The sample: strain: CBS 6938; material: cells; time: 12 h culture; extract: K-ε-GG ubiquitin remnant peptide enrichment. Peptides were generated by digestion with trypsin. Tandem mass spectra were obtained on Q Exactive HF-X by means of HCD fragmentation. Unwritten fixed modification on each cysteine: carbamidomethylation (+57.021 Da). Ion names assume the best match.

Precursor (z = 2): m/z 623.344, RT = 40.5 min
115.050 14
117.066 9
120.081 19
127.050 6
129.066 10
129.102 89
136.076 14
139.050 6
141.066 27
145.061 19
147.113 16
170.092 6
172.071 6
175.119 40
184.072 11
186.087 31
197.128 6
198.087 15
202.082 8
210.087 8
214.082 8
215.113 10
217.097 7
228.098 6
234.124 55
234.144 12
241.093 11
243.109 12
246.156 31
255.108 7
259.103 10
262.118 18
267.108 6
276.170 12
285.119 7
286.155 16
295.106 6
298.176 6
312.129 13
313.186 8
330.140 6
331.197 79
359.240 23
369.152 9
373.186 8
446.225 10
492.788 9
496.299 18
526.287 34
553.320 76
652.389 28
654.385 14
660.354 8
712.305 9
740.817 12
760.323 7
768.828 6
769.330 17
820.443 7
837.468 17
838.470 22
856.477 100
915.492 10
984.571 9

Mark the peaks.
120.08 -> imm(F), 129.10 -> y1-H2O, 147.11 -> y1, 234.12 -> a2, 234.14 -> y2, 262.12 -> b2, 298.18 -> internal PVT, 313.19 -> y3-H2O, 331.20 -> y3, 373.19 -> b3-NH3, 446.23 -> y4, 492.79 -> y9^2+, 526.29 -> internal PVTID, 660.35 -> y6, 838.47 -> y8-H2O, 856.48 -> y8, 915.49 -> b8, 984.57 -> y9

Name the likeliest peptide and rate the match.
NFKPVTIDPSK (0.99)

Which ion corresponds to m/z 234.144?
At m/z 234.144 the ion is y2, which denotes the last 2 residues (SK), charge 1+.